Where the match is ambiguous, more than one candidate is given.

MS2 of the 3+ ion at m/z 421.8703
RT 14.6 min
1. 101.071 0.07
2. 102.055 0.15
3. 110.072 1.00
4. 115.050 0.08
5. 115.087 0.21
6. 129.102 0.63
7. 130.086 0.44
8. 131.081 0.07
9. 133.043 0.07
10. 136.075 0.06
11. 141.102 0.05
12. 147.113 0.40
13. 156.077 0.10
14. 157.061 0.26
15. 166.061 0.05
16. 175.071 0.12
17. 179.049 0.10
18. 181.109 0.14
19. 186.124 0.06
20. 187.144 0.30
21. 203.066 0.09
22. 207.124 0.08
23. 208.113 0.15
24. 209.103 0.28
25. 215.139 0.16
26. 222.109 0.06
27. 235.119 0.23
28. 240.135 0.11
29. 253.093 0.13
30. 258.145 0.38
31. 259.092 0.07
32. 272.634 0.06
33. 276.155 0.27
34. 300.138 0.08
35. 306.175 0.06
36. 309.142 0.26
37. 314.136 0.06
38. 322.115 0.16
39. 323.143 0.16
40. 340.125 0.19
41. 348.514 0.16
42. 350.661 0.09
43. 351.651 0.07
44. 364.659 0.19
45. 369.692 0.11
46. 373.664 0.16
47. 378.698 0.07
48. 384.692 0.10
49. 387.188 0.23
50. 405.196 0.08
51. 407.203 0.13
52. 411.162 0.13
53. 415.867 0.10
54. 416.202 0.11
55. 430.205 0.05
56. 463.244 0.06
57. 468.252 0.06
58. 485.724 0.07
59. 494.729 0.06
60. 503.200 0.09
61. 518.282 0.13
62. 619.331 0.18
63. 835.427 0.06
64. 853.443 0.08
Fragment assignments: imm H at 110.072 | y1-H2O at 129.102 | y1-NH3 at 130.086 | y1 at 147.113 | y2-H2O at 258.145 | internal TL-CO at 187.144 | internal HA at 209.103 | y2 at 276.155 | y3-H2O at 387.188 | internal PH at 235.119 | b7-H2O²⁺ at 364.659 | b3 at 340.125 | y5 at 619.331 | b3-H2O at 322.115 | internal TL at 215.139 | b7²⁺ at 373.664 | b6²⁺ at 323.143 | imm E at 102.055 | internal HA-CO at 181.109 | y4 at 518.282 | internal DH at 253.093 | internal APHT at 407.203 | b4 at 411.162 | a2 at 175.071 | precursor-H2O³⁺ isotope at 416.202 | y6-H2O²⁺ at 369.692 | precursor-H2O³⁺ at 415.867 | b2 at 203.066 | y7 at 853.443 | y3 at 405.196 | internal PH-CO at 207.124 | b9-H2O²⁺ at 485.724 | y6²⁺ at 378.698 | internal EE at 259.092 | b9²⁺ at 494.729 | y7-H2O at 835.427 | b6-H2O²⁺ at 314.136 | b8²⁺ at 430.205
Peptide matches:
1. SDHAPHTLEEK - 99%
Elemental formula: C53H82N16O20 | Theoretical neutral mass: 1262.5891 Da | Bond coverage: 9 of 10 | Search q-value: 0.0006 | Organism: Homo sapiens | Precursor neutral mass: 1262.589 Da | Residues the ladder does not order: S1-D2

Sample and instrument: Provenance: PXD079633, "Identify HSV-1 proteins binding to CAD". The sample material stems from Homo sapiens. The study asks which herpes simplex virus 1 proteins bind the host enzyme CAD, which HSV-1 activates to drive pyrimidine synthesis and RelA deamidation. HEK293T cells expressing Flag-tagged CAD were infected with HSV-1, and CAD complexes were pulled down with anti-Flag beads (IgG beads as control) for LC-MS/MS identification of interacting proteins. Sample details: strain: HEK293T; material: cell lysate; genotype: overexpression of Flag-tagged CAD; treatment: HSV-1 infection. Digested with trypsin. Measured on Q Exactive (HCD).